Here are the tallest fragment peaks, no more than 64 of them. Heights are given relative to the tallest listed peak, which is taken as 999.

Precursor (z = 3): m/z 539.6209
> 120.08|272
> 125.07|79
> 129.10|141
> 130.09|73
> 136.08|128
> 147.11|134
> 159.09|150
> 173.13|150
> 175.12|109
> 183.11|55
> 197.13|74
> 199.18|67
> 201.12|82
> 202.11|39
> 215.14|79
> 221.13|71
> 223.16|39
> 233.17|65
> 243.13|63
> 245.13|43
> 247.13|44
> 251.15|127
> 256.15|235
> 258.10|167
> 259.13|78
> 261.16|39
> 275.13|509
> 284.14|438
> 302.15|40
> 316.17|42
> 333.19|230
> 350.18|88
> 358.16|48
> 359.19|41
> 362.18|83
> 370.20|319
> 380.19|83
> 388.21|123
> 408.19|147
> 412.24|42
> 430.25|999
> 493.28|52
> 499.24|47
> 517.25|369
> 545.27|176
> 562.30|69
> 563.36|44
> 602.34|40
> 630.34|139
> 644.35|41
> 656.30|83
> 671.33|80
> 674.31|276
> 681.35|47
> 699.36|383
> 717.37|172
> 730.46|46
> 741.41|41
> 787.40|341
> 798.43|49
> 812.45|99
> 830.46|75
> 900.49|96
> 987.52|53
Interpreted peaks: 147.11: y_1, 333.19: y_2, 430.25: y_3, 545.27: y_4, 674.31: y_5, 787.40: y_6, 900.49: y_7, 987.52: y_8, 275.13: b_2, 388.21: b_3, 517.25: b_4, 259.13: b_4(2+), 630.34: b_5, 717.37: b_6, 359.19: b_6(2+), 830.46: b_7, 129.10: y_1-H2O, 130.09: y_1-NH3, 316.17: y_2-NH3, 412.24: y_3-H2O, 656.30: y_5-H2O, 370.20: b_3-H2O, 499.24: b_4-H2O, 699.36: b_6-H2O, 350.18: b_6-H2O(2+), 812.45: b_7-H2O, 247.13: a_2, 602.34: a_5, 173.13: internal-LS-CO, 183.11: internal-LS-H2O, 201.12: internal-LS, 215.14: internal-LE-CO, 223.16: internal-HL-CO, 243.13: internal-LE, 251.15: internal-HL, 256.15: internal-PW-CO, 284.14: internal-PW, 358.16: internal-LED, 362.18: internal-HLE-H2O, 380.19: internal-HLE, 493.28: internal-HLEL, 159.09: W immonium
Likeliest peptide: HHLELSLLEDPWK 0.99
Monoisotopic mass: 1615.8358 Da; Mass error: +3.1 ppm; Source protein: GTPase Era, mitochondrial (ERAL1, O75616); Location: 180-192; Protein's organism: Homo sapiens; Neutral mass: 1615.841 Da

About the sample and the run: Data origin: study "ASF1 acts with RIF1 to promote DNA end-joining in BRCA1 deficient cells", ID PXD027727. organism=Homo sapiens. Peptides were produced with trypsin as the protease. Instrument and fragmentation method: Q Exactive HF, HCD.